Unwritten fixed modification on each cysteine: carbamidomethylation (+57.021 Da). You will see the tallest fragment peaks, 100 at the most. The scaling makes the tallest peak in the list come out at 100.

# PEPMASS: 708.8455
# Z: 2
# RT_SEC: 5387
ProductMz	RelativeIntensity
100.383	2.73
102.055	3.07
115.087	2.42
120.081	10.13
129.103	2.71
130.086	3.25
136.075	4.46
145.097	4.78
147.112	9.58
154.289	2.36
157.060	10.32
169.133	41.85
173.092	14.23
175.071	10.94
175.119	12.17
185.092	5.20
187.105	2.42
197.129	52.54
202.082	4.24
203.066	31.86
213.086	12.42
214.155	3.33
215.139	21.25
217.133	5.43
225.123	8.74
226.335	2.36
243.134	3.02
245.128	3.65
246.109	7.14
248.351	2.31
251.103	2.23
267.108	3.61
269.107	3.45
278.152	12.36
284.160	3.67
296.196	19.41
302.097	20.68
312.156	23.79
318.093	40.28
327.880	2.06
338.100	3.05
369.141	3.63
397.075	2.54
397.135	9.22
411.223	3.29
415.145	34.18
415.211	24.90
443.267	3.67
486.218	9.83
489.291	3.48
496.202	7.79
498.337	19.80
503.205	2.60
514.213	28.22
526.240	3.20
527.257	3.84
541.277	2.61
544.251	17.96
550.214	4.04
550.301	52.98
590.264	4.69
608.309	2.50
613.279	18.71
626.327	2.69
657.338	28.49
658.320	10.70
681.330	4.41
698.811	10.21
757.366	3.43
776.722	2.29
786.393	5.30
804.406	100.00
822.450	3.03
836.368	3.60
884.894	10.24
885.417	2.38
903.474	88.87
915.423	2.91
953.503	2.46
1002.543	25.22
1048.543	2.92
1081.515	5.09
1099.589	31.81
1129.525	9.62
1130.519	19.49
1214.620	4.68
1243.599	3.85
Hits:
* SDDPVVFLEHMK (99%)
PTMs: none | Precursor mass error: +0.7 ppm | Intensity explained: 76% | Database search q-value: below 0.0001 | Taxon: Liquorilactobacillus hordei | Measured neutral mass: 1415.676 Da | Order not fixed by the main ion series: S1-D2
Peak assignments:
- 147.11: y1
- 278.15: y2
- 415.21: y3
- 544.25: y4
- 657.34: y5
- 804.41: y6
- 903.47: y7
- 1002.54: y8
- 1099.59: y9
- 550.30: y9^2+
- 1214.62: y10
- 203.07: b2
- 318.09: b3
- 415.15: b4
- 514.21: b5
- 613.28: b6
- 129.10: y1-H2O
- 130.09: y1-NH3
- 526.24: y4-H2O
- 786.39: y6-H2O
- 397.14: b4-H2O
- 496.20: b5-H2O
- 175.07: a2
- 486.22: a5
- 169.13: internal PV-CO
- 185.09: internal DP-CO
- 197.13: internal PV
- 213.09: internal DP
- 215.14: internal LE-CO
- 225.12: internal LE-H2O
- 243.13: internal LE
- 267.11: internal EH
- 269.11: internal HM
- 296.20: internal PVV
- 312.16: internal DPV
- 411.22: internal DPVV
- 443.27: internal PVVF
- 527.26: internal FLEH
- 102.06: imm(E)
- 120.08: imm(F)

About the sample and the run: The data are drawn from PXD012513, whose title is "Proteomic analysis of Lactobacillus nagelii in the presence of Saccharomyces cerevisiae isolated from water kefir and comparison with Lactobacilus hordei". The sample: organism: Liquorilactobacillus hordei; strain: TMW 1.1822; material: whole culture cells; treatment: none (single culture); time: 10 hour; medium: water kefir medium. The digestion used trypsin. The measurements used Q Exactive HF as the mass spectrometer and HCD for fragmentation.